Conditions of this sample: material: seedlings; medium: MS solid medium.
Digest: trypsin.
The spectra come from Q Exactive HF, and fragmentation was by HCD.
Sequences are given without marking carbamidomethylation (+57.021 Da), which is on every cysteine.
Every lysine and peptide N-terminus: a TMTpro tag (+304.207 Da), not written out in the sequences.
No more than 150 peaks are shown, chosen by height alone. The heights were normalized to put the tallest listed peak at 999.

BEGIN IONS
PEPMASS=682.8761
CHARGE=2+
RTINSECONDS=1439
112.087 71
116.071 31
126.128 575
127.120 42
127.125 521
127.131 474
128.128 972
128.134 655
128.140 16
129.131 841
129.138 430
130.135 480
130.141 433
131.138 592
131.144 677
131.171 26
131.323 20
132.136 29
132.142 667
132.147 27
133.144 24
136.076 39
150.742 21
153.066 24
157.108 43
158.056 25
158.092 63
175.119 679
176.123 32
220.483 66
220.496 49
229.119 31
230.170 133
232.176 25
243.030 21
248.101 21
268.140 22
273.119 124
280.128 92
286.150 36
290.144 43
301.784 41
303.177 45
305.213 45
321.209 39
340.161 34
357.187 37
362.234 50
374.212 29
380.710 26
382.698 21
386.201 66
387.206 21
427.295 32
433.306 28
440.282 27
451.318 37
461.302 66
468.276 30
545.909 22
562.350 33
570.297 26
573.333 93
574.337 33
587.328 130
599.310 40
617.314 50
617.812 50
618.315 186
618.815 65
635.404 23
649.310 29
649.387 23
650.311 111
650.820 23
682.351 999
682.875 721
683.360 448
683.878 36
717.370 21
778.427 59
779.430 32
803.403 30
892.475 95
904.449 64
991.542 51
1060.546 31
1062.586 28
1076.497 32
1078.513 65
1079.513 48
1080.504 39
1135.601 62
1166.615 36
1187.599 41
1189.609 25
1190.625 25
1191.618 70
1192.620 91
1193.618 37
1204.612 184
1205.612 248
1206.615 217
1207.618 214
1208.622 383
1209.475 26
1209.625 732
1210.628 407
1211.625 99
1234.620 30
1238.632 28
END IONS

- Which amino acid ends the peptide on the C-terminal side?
  Arginine, i.e. R.

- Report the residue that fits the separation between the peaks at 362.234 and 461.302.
  The gap is 99.068, which matches valine (V), residue mass 99.068.

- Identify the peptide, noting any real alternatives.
  GVTSENVAQR
Reliability: firm, 99%
Next best: -

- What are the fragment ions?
  112.087: imm R-NH3, 126.128: reporter, 127.120: reporter, 127.125: reporter, 127.131: reporter, 128.128: reporter, 128.134: reporter, 128.140: reporter, 129.131: reporter, 129.138: reporter, 130.135: reporter, 130.141: reporter, 131.138: reporter, 131.144: reporter, 132.136: reporter, 132.142: reporter, 132.147: reporter, 133.144: reporter, 157.108: y1-H2O, 158.092: y1-NH3, 175.119: y1, 176.123: y1 iso1, 286.150: y2-NH3, 303.177: y2, 305.213: tag ion, 357.187: y3-NH3, 362.234: b1, 374.212: y3, 433.306: a2, 461.302: b2, 562.350: b3, 570.297: y5-NH3, 587.328: y5, 649.387: b4, 682.875: precursor^2, 778.427: b5, 779.430: b5 iso1, 803.403: y7, 892.475: b6, 904.449: y8, 991.542: b7, 1062.586: b8, 1190.625: b9